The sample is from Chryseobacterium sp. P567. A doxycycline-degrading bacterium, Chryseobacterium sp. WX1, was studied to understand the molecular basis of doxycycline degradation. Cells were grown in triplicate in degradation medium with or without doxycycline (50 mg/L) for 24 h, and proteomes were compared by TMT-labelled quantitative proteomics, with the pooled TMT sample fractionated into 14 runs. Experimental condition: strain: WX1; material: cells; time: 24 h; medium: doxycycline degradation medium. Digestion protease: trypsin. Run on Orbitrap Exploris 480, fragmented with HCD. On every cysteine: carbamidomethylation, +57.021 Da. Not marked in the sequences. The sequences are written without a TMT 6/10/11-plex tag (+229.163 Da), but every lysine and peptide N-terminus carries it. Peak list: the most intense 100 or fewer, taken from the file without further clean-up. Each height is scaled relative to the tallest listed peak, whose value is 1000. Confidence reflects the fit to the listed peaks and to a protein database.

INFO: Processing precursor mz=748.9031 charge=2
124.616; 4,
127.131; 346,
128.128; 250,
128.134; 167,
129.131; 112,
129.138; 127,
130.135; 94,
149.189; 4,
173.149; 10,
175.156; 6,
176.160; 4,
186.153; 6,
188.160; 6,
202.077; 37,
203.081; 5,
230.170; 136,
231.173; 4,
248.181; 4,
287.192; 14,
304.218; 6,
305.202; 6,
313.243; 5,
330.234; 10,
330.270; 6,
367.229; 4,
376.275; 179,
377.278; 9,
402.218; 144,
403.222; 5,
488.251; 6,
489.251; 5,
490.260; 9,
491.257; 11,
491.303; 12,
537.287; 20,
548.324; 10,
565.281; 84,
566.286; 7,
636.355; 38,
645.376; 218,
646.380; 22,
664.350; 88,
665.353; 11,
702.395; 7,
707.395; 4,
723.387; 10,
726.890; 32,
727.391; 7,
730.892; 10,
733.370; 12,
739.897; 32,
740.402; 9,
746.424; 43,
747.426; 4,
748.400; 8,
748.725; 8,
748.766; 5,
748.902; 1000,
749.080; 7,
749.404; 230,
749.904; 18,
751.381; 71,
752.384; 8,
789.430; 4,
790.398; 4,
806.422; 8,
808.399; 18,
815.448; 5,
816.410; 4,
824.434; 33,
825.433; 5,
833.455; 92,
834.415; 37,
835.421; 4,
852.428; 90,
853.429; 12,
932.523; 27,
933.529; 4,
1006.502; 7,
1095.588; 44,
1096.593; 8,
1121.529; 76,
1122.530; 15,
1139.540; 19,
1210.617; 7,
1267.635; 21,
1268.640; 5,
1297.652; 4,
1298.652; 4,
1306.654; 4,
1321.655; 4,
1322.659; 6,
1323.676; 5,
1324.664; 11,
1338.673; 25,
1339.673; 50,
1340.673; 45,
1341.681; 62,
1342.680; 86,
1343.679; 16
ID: GDYVSTPGDK
Probability correct: 99%
Runners-up: n/a
Modifications: only the fixed ones
Calculated mass: 1495.7924 Da
Precursor error: -0.5 ppm
Matched intensity: 86%
Residues the ladder does not order: none
Marked peaks: 376.275 = y(1), 491.303 = y(2), 548.324 = y(3), 645.376 = y(4), 746.424 = y(5), 833.455 = y(6), 932.523 = y(7), 1095.588 = y(8), 1210.617 = y(9), 287.192 = b(1), 402.218 = b(2), 565.281 = b(3), 664.350 = b(4), 751.381 = b(5), 852.428 = b(6), 1006.502 = b(8), 1121.529 = b(9), 815.448 = y(6)-H2O, 733.370 = b(5)-H2O, 834.415 = b(6)-H2O, 537.287 = a(3), 636.355 = a(4), 723.387 = a(5), 824.434 = a(6), 739.897 = precursor-H2O++, 748.902 = precursor++, 230.170 = intact tag, 127.131 = reporter ion, 128.128 = reporter ion, 128.134 = reporter ion, 129.131 = reporter ion, 129.138 = reporter ion, 130.135 = reporter ion, 231.173 = intact tag M+1, 377.278 = y(1) M+1, 403.222 = b(2) M+1, 566.286 = b(3) M+1, 646.380 = y(4) M+1, 665.353 = b(4) M+1, 740.402 = precursor-H2O++ M+1, 747.426 = y(5) M+1, 749.404 = precursor++ M+1, 749.904 = precursor++ M+2, 752.384 = b(5) M+1, 825.433 = a(6) M+1, 835.421 = b(6)-H2O M+1, 853.429 = b(6) M+1, 933.529 = y(7) M+1, 1096.593 = y(8) M+1, 1122.530 = b(9) M+1